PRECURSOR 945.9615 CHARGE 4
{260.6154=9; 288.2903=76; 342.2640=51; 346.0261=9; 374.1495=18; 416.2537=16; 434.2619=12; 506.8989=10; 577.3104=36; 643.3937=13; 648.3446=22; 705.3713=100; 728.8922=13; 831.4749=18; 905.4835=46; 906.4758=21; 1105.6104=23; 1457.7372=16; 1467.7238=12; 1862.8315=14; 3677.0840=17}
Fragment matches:
m/z 577.31: y5
m/z 648.34: y6
m/z 705.37: y7
m/z 905.48: y9
m/z 1105.61: y11
m/z 374.15: b3
Best match: VC(+57.02)NPGGC(+57.02)TGSSILAAFDDAIADGVDVLSLSLGAPAYAR (prob. 0.60)

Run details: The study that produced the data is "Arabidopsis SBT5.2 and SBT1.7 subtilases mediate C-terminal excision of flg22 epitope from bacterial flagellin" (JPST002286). Experimental condition: organism: Arabidopsis thaliana; strain: Columbia; material: submerged culture medium; genotype: wild type; medium: B5 liquid medium with 1% sucrose; extract: Lys-C/trypsin digest. Enzyme used for proteolysis: trypsin. Fragment spectra were generated by HCD and measured on Q Exactive.